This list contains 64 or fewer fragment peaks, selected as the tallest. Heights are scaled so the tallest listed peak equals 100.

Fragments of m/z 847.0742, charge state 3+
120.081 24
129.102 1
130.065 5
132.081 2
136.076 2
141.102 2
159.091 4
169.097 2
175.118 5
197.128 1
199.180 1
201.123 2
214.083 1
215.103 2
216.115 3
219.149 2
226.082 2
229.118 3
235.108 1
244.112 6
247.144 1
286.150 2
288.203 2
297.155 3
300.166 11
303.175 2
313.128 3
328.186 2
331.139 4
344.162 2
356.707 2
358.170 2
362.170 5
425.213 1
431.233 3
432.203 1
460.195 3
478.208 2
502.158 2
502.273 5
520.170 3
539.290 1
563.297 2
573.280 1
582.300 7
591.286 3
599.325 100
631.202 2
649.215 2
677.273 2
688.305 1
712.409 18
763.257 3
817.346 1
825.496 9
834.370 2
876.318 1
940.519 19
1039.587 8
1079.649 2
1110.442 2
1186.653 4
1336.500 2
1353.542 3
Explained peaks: 175.118 y1 | 303.175 y2 | 431.233 y3 | 502.273 y4 | 599.325 y5 | 300.166 y5²⁺ | 712.409 y6 | 356.707 y6²⁺ | 825.496 y7 | 940.519 y8 | 1039.587 y9 | 1186.653 y10 | 331.139 b3 | 478.208 b4 | 591.286 b5 | 834.370 b7 | 1110.442 b9 | 1353.542 b11 | 286.150 y2-NH3 | 582.300 y5-NH3 | 313.128 b3-H2O | 460.195 b4-H2O | 573.280 b5-H2O | 688.305 b6-NH3 | 817.346 b7-NH3 | 1336.500 b11-NH3 | 216.115 a2 | 563.297 a5 | 141.102 int PA-CO | 169.097 int PA | 201.123 int DL-CO | 215.103 int VD | 219.149 int FV-CO | 229.118 int DL | 235.108 int SF | 247.144 int FV | 297.155 int PAQ | 328.186 int VDL | 362.170 int FVD | 425.213 int PAQQ | 520.170 int NEEM[Oxidation] | 120.081 imm(F) | 159.091 imm(W)
Suggested sequence: GWSFLNEEM[Oxidation]NEFVDLLPAQQR
How sure: 0.99
Lower-ranked matches: none
Mods: oxidation on M9
Formula: C113H167N29O36S
Calculated mass: 2538.1849 Da
Cleavages seen: 15 of 20
Measured neutral mass: 2538.201 Da
Order not shown by the fragments: G1-S3, N6-E7, E8-M9, N10-E11

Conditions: Digest: trypsin. Acquisition details: instrument Q Exactive, fragmentation HCD.